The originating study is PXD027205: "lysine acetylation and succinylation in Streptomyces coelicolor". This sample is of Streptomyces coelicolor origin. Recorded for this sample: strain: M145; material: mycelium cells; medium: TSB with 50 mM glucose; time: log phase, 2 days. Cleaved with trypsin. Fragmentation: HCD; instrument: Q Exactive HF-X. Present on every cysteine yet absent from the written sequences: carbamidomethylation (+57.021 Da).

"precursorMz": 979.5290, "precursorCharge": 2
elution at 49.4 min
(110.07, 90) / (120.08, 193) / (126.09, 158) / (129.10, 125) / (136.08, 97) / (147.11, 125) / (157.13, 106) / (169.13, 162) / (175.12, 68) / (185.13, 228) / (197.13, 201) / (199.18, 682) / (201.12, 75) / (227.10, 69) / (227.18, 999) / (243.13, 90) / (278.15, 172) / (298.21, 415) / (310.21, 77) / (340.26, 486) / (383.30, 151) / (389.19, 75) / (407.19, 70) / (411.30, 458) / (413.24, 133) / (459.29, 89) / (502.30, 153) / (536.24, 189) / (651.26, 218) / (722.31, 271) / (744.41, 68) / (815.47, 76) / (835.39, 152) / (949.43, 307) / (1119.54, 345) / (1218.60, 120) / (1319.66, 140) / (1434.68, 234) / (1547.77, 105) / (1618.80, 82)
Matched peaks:
126.09	immonium K(ac)-NH3
129.10	y1-H2O
147.11	y1
157.13	LA-CO internal
185.13	LA internal
199.18	a2
201.12	TV internal
227.18	b2
278.15	y2
298.21	ILA internal
340.26	b3
383.30	a4
389.19	y3-H2O
407.19	y3
411.30	b4
413.24	LALD internal
536.24	y4
651.26	y5
722.31	y6
835.39	y7
949.43	y8
1119.54	y9
1218.60	y10
1319.66	y11
1434.68	y12
1547.77	y13
1618.80	y14
Putative peptide: IILALDTVK[+42.0106]NLADEEMK
Confidence: very strong
Theoretical neutral mass: 1957.0442 Da | Error: -0.4 ppm | Bonds covered: 15 of 16 | Protein's organism: Streptomyces coelicolor